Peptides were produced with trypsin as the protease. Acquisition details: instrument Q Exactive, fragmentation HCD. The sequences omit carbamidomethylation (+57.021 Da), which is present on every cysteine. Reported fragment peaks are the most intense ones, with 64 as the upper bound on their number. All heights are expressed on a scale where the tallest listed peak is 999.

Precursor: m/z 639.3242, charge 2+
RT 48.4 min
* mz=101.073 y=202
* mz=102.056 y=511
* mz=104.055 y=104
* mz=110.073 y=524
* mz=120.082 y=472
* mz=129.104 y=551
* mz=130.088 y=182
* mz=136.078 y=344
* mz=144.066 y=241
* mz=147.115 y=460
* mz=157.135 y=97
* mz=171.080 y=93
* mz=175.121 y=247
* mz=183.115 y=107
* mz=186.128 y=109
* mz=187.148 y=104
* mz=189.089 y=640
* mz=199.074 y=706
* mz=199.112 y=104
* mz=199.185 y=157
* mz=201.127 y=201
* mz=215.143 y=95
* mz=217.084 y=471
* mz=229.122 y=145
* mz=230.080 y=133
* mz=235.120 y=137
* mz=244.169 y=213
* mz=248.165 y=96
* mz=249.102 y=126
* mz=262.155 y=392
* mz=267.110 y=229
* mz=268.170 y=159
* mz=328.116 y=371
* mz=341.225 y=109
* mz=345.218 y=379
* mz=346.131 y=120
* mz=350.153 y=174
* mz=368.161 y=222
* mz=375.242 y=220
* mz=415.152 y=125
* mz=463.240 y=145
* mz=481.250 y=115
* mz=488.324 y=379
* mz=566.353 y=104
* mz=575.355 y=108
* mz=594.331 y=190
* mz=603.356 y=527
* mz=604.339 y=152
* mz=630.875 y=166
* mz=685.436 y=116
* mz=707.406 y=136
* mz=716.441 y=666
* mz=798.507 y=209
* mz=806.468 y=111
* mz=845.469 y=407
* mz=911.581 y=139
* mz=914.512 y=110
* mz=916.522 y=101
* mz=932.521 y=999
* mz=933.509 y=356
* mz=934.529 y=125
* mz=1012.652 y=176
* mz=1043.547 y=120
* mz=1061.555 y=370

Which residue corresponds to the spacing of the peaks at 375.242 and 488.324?
The residue mass of leucine or isoleucine (L/I) is 113.084, which matches the gap of 113.082.

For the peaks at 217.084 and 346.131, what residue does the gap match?
The spacing comes out at 129.047. That corresponds to glutamate (E), residue mass 129.043.

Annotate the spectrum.
932.521 [y8], 199.074 [b2-H2O], 716.441 [y6], 189.089 [a2], 603.356 [y5], 102.056 [immonium E], 217.084 [b2], 845.469 [y7], 262.155 [y2], 488.324 [y4], 328.116 [b3-H2O], 1061.555 [y9], 175.121 [y1], 375.242 [y3], 201.127 [internal IS], 229.122 [internal LD], 415.152 [b4-H2O], 346.131 [b3], 1043.547 [y9-H2O], 914.512 [y8-H2O], 183.115 [internal IS-H2O]

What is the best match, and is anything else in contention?
DTESELDLISR
Estimated confidence: 0.99

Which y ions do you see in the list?
y1, y2, y3, y4, y5, y6, y7, y8 and y9.